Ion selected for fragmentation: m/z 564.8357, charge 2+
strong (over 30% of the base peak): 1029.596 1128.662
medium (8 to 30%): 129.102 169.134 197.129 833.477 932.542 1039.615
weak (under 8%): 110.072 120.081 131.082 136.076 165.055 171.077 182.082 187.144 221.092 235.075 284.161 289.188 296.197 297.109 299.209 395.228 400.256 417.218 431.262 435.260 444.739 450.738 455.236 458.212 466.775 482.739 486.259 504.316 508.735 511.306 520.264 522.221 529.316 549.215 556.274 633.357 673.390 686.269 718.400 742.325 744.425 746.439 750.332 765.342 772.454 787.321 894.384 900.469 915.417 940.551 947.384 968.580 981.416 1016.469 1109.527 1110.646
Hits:
1. VPVSLESKKAA | 99%
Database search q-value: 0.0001
Organism: Homo sapiens
Order not shown by the fragments: S7-K8
Peak annotations:
289.188	y3
504.316	y5
633.357	y6
746.439	y7
833.477	y8
932.542	y9
466.775	y9^2+
1029.596	y10
197.129	b2
296.197	b3
968.580	b9
1039.615	b10
400.256	y4-NH3
511.306	b10-H2O^2+
169.134	a2
1128.662	parent
284.161	internal PVS
Looks chimeric with: M[Oxidation]SEDKPQDY, charge 2, m/z 564.73; its peaks: y1 182.082, b2 235.075, y2 297.109, y4 522.221, y6 765.342, y7 894.384, b8 947.384, y8 981.416

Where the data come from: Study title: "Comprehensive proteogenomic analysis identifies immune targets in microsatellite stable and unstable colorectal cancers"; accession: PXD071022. This sample is of Homo sapiens origin. Undigested sample; no protease applied. What were the spectra measured on? Orbitrap Ascend.